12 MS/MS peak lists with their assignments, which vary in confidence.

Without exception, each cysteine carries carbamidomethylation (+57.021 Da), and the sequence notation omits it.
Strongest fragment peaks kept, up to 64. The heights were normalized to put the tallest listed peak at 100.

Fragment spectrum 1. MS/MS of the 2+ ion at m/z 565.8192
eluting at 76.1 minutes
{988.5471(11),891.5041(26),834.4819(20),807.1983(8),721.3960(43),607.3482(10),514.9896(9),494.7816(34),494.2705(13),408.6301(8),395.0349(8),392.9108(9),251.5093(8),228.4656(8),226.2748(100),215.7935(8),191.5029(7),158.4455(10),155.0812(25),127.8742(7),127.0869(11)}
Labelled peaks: 494.27 = y4; 607.35 = y5 +L; 721.40 = y6 +N; 834.48 = y7 +I; 891.50 = y8 +G; 988.55 = y9 +P; 494.78 = y9²⁺; 127.09 = internal PG-CO; 155.08 = internal PG
Proposed sequence: AAPGINLTAFR, very strong

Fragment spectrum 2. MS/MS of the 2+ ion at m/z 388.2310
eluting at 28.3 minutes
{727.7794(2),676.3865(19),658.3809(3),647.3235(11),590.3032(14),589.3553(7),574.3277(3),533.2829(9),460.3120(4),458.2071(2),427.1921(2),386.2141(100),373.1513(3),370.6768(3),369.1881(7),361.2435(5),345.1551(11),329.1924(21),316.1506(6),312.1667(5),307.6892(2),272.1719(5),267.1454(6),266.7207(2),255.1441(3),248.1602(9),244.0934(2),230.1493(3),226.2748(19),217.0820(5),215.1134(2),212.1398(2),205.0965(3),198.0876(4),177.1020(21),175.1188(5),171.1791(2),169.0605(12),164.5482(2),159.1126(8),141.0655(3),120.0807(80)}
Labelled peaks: 248.16 = y2 +TK; 361.24 = y3 +L; 460.31 = y4 +V; 589.36 = y5 +E; 676.39 = y6 +S; 316.15 = b3 +VSE; 230.15 = y2-H2O; 658.38 = y6-H2O; 159.11 = a2
Proposed sequence: VSEVLTK, strong

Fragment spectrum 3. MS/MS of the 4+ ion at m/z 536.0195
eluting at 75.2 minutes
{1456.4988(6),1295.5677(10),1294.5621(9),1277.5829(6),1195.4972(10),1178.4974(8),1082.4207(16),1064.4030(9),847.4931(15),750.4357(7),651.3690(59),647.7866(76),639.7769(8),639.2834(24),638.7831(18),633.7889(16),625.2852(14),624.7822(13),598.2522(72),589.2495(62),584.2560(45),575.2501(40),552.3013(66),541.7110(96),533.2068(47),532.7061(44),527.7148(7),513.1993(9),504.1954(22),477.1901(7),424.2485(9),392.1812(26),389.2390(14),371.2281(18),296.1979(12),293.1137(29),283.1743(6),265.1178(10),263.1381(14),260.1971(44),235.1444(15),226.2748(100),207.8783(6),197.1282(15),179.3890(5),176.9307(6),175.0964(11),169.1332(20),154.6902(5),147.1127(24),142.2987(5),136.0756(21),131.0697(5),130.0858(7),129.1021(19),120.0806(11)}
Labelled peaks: 147.11 = y1 +K; 260.20 = y2 +L; 389.24 = y3 +E; 552.30 = y4 +Y; 651.37 = y5 +V; 750.44 = y6 +V; 847.49 = y7 +P; 424.25 = y7²⁺; 513.20 = b8²⁺; 1082.42 = b9 +G; 541.71 = b9²⁺; 1195.50 = b10 +L; 598.25 = b10²⁺; 1294.56 = b11 +V; 647.79 = b11²⁺; 129.10 = y1-H2O; 130.09 = y1-NH3; 371.23 = y3-H2O; 504.20 = b8-H2O²⁺; 1064.40 = b9-H2O; 532.71 = b9-H2O²⁺; 589.25 = b10-H2O²⁺; 638.78 = b11-H2O²⁺; 169.13 = internal VP-CO; 197.13 = internal VP; 235.14 = internal VY-CO; 263.14 = internal VY; 265.12 = internal YE-CO; 293.11 = internal YE; 296.20 = internal VPV; 392.18 = internal VYE; 533.21 = internal HEEH; 120.08 = F immonium; 136.08 = Y immonium; 639.28 = b11-H2O²⁺ 13C; 1295.57 = b11 13C
Proposed sequence: ESFEHEEHGLVPVVYELK, very strong

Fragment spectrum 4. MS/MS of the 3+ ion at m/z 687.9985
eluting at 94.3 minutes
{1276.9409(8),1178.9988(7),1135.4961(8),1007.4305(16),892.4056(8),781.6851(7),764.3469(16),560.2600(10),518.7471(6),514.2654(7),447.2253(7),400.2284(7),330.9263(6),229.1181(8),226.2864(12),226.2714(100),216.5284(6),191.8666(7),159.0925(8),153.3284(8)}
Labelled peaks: 400.23 = y3 +QPR; 560.26 = y4 +C; 764.35 = y6 +GF; 892.41 = y8 +GA; 1007.43 = y9 +D; 1135.50 = y10 +Q; 514.27 = b4; 159.09 = W immonium
Proposed sequence: WVDLIQATQDGAGFCQPR, strong

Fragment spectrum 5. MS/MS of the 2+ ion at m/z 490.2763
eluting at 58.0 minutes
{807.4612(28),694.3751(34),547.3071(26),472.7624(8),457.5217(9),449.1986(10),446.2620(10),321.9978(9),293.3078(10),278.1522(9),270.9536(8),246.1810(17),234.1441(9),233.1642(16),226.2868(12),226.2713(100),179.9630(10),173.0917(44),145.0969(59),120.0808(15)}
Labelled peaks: 246.18 = y2 +VK; 446.26 = y4 +AE; 547.31 = y5 +T; 694.38 = y6 +F; 807.46 = y7 +L; 173.09 = b2 +TA; 145.10 = a2; 120.08 = F immonium
Proposed sequence: TALFTAEVK, very strong

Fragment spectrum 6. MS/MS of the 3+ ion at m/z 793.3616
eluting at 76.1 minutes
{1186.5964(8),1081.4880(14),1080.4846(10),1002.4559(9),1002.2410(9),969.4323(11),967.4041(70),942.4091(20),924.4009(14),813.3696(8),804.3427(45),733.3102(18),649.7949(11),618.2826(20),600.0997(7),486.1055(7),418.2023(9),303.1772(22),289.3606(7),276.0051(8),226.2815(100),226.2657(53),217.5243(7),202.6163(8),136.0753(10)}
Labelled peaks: 303.18 = y2 +QR; 418.20 = y3 +D; 618.28 = y5 +AE; 733.31 = y6 +D; 804.34 = y7 +A; 967.40 = y8 +Y; 1080.48 = y9 +L; 813.37 = b8; 942.41 = b9 +E; 649.79 = b12²⁺ +IDQ; 924.40 = b9-H2O; 136.08 = Y immonium; 1081.49 = y9 13C
Proposed sequence: EGPTKDNAEIDQLYADAEDQR, strong

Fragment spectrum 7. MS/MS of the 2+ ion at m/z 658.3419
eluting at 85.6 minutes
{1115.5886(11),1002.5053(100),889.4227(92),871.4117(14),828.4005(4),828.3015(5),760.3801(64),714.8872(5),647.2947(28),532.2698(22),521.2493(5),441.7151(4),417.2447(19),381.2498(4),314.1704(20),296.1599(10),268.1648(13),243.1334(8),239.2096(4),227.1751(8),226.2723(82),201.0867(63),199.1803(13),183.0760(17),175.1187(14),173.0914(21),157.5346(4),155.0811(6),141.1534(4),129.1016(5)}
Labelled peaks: 175.12 = y1 +R; 417.24 = y3 +IE; 532.27 = y4 +D; 647.29 = y5 +D; 760.38 = y6 +L; 889.42 = y7 +E; 1002.51 = y8 +L; 1115.59 = y9 +I; 201.09 = b2 +EA; 314.17 = b3 +I; 871.41 = y7-H2O; 183.08 = b2-H2O; 296.16 = b3-H2O; 173.09 = a2; 199.18 = internal IL-CO; 227.18 = internal IL; 243.13 = internal LE
Proposed sequence: EAILELDDIER, very strong

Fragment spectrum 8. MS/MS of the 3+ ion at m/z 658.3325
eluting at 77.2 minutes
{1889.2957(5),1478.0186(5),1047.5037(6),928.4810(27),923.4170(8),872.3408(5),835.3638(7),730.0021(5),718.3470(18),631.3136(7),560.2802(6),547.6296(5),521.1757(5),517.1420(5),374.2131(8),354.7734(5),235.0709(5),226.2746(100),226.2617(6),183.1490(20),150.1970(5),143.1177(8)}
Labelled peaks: 374.21 = y3 +AQR; 560.28 = y5 +AD; 631.31 = y6 +A; 718.35 = y7 +S; 928.48 = y9 +PL; 835.36 = b8; 143.12 = a2
Proposed sequence: AVTM[+15.9949]MSPTPLPLSAADAQR, weak or AVTMM[+15.9949]SPTPLPLSAADAQR, weak

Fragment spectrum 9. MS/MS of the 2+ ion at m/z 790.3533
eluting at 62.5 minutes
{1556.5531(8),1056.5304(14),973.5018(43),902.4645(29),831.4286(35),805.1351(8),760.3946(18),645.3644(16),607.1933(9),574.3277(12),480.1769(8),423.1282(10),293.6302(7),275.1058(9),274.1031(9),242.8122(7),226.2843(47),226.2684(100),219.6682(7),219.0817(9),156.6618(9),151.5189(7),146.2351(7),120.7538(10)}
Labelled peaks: 574.33 = y6; 645.36 = y7 +A; 760.39 = y8 +D; 831.43 = y9 +A; 902.46 = y10 +A; 973.50 = y11 +A; 274.10 = b3 +DAS
Proposed sequence: DASDAM[+15.9949]AAADAAVGTAR, strong

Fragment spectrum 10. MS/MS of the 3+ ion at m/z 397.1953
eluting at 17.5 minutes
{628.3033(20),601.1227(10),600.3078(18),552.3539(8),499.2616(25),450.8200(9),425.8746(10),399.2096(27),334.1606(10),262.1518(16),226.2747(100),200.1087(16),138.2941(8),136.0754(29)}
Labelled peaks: 262.15 = y2 +SR; 399.21 = y3 +H; 200.11 = y3²⁺; 499.26 = b4; 628.30 = b5 +E; 600.31 = a5; 136.08 = Y immonium
Proposed sequence: RVENEYHSR, very strong

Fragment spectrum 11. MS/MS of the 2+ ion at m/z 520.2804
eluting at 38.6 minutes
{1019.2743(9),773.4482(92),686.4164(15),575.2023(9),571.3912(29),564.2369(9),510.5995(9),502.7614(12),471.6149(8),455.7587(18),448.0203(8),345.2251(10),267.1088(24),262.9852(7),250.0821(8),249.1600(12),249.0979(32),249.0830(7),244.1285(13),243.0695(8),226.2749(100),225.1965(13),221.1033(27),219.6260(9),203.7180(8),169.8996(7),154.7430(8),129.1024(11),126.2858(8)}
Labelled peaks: 345.23 = y3 +AVR; 571.39 = y5 +LL; 686.42 = y6 +D; 773.45 = y7 +S; 455.76 = y8²⁺ +H; 267.11 = b2 +EH; 249.10 = b2-H2O; 564.24 = b5-H2O
Proposed sequence: EHSDLLAVR, very strong

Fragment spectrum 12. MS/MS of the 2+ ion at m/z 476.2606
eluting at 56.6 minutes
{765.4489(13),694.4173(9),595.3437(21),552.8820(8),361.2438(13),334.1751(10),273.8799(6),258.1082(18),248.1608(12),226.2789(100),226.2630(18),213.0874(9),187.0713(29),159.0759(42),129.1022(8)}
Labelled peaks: 248.16 = y2 +TK; 361.24 = y3 +L; 595.34 = y5 +AY; 694.42 = y6 +V; 765.45 = y7 +A; 187.07 = b2 +DA; 258.11 = b3 +A; 129.10 = y1-H2O; 159.08 = a2; 334.18 = internal VAY
Proposed sequence: DAAVAYLTK, very strong

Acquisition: The study covers Synechocystis sp. PCC 6803 and Chlamydomonas reinhardtii. The study identifies interaction partners of the chloroplast protein VIA1 and the thylakoid remodelling factor VIPP1, using FLAG and anti-VIPP1 co-immunoprecipitation with mass spectrometry in Chlamydomonas reinhardtii under standard and high light, in wild type and via1 backgrounds, with bead-only or untagged controls. A FLAG IP of a tagged VIA1 ortholog in Synechocystis sp. PCC 6803 tests conservation. Recorded for this sample: extract: co-immunoprecipitation eluate, in-gel trypsin digest. The protease here was trypsin. Acquired with HCD fragmentation.